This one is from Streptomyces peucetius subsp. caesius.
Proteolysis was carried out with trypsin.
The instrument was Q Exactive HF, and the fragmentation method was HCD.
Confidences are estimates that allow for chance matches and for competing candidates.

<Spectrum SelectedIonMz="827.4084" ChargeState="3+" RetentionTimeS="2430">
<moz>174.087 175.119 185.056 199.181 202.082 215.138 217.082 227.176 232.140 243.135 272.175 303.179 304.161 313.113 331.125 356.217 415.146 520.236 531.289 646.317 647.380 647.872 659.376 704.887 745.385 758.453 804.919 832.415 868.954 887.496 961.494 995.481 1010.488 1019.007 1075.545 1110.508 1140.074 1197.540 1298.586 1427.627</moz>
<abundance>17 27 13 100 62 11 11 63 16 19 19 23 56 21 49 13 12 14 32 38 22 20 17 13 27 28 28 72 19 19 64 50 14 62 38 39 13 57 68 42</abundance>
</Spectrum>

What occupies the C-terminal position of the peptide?
The residue is arginine (R).

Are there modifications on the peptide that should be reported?
No.

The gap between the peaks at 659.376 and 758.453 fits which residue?
Here the gap is 99.077, a match for valine (V) with its residue mass of 99.068.

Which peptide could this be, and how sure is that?
NSELDGQQAEDRLHEVGITVNR
Confidence in the match: 99%

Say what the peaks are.
ion	m/z
y(1)	175.12
y(6)	659.38
y(7)	758.45
y(8)	887.50
y(11)²⁺	647.38
y(12)²⁺	704.89
y(14)²⁺	804.92
y(15)²⁺	868.95
y(17)²⁺	961.49
y(18)²⁺	1019.01
y(19)²⁺	1075.55
y(20)²⁺	1140.07
b(2)	202.08
b(3)	331.13
y(18)-NH3²⁺	1010.49
b(2)-NH3	185.06
b(3)-H2O	313.11
a(2)	174.09

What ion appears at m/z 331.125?
The peak at m/z 331.125 is b(3): the first 3 residues (NSE), charge 1+.

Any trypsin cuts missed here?
The missed-cleavage count is 1, with no cut after R12.